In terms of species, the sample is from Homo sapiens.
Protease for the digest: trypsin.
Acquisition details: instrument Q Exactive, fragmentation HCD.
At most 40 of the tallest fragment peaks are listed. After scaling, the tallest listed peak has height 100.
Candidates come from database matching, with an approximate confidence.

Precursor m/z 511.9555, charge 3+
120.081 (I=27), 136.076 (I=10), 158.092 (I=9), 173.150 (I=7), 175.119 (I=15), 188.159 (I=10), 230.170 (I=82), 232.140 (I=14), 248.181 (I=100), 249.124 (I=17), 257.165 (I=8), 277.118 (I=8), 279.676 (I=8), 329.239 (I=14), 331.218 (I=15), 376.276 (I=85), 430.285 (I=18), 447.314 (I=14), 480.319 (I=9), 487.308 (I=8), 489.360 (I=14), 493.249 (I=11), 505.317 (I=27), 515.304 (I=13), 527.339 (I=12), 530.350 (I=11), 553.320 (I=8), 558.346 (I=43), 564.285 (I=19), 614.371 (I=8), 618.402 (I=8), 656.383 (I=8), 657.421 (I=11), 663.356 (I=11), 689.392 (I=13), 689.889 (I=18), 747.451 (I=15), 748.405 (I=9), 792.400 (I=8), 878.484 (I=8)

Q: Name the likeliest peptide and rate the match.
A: [TMT6plex]-VTQVENEEK[TMT6plex]
Confidence: 99%

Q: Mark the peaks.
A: 376.28 -> y1, 505.32 -> y2, 748.41 -> y4, 329.24 -> b1, 430.29 -> b2, 558.35 -> b3, 487.31 -> y2-18, 530.35 -> a3, 230.17 -> intact tag

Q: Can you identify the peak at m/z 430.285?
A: Peak m/z 430.285 -> b2: the first 2 residues (VT), charge 1+.

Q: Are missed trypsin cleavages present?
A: The peptide contains none.

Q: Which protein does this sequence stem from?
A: Nuclear envelope integral membrane protein 1 (NEMP1, O14524), residues 95 to 103.

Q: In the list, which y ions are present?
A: y1, y2 and y4.